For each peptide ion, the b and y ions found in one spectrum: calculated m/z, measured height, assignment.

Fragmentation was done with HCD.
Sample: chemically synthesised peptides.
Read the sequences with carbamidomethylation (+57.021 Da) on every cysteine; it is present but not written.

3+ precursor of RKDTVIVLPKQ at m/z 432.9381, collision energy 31
147.0764;11 y1
243.1577;3 y4^2
275.1714;13 y2
300.6768;8 b5^2
357.2189;8 b6^2
372.2242;100 y3
400.2303;9 b3
406.7531;3 b7^2
485.3082;32 y4
501.2780;10 b4
584.3766;25 y5
600.3464;43 b5
697.4607;11 y6
713.4304;20 b6
812.4988;10 b7
897.5768;2 y8
925.5829;5 b8

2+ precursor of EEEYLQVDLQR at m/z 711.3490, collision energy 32
175.1190;13 y1
259.0925;25 b2
303.1775;9 y2
388.1351;24 b3
416.2616;31 y3
436.2534;1 y7^2
531.2885;45 y4
551.1984;6 b4
630.3569;59 y5
664.2825;2 b5
758.4155;100 y6
792.3410;1 b6
871.4996;74 y7
1034.5629;38 y8
1163.6055;23 y9

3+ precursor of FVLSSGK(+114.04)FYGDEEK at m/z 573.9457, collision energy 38
147.1128;22 y1
247.1441;54 b2
276.1554;28 y2
360.2282;4 b3
405.1980;18 y3
520.2249;13 y4
565.2617;14 y8^2
577.2464;81 y5
593.7724;4 y9^2
637.2884;4 y10^2
680.8044;6 y11^2
737.3464;2 y12^2
740.3098;90 y6
887.3781;100 y7
1129.5160;9 y8
1186.5375;13 y9
1273.5696;13 y10
1360.6016;9 y11

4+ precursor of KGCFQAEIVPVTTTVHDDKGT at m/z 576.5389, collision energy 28
120.0655;5 y1
305.1819;2 y3
311.1443;3 b5^2
346.1544;2 b3
346.6629;3 b6^2
411.1842;9 b7^2
420.2089;3 y4
424.2140;42 y12^3
436.7090;1 y8^2
457.2368;3 y13^3
467.7262;4 b8^2
487.2329;2 y9^2
493.2228;2 b4
517.2604;1 b9^2
535.2358;3 y5
537.7567;13 y10^2
587.2910;7 y11^2
621.2814;5 b5
635.8173;100 y12^2
672.2947;7 y6
685.3515;9 y13^2
692.3185;8 b6
771.3632;2 y7
821.3610;31 b7
872.4108;2 y8
934.4451;31 b8
973.4585;3 y9
1033.5135;7 b9
1074.5062;8 y10

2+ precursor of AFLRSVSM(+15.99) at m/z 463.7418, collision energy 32
166.0532;100 y1
219.1128;20 b2
253.0853;50 y2
332.1969;1 b3
428.2233;2 y7^2
488.2980;13 b4
575.3300;22 b5
595.2868;22 y5
674.3984;34 b6
708.3709;65 y6
761.4304;23 b7
855.4393;8 y7

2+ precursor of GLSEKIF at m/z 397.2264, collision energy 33
166.0863;100 y1
171.1128;95 b2
258.1448;51 b3
279.1703;25 y2
312.1736;4 y5^2
387.1874;5 b4
407.2653;75 y3
536.3079;20 y4
623.3399;70 y5
628.3665;19 b6

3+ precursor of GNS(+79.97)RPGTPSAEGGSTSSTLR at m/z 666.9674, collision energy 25
172.0717;1 b2
175.1190;5 y1
288.2030;2 y2
376.2009;2 y7^2
389.2507;4 y3
424.1765;3 b8^2
433.2223;4 y9^2
467.6926;8 b9^2
476.2827;12 y4
495.1711;6 b4
497.7436;6 y10^2
503.2111;17 b10^2
533.2622;8 y11^2
563.3148;34 y5
567.7324;36 b11^2
596.2432;16 b12^2
624.7538;11 b13^2
625.3046;60 y13^2
664.3624;38 y6
668.2699;7 b14^2
718.7937;3 b15^2
750.2930;32 b7
751.3945;22 y7
752.8655;10 y16^2
808.4159;41 y8
865.4374;100 y9
934.3778;5 b9
994.4800;29 y10
1005.4150;13 b10
1065.5171;9 y11
1134.4575;6 b11
1152.5491;5 y12
1191.4790;3 b12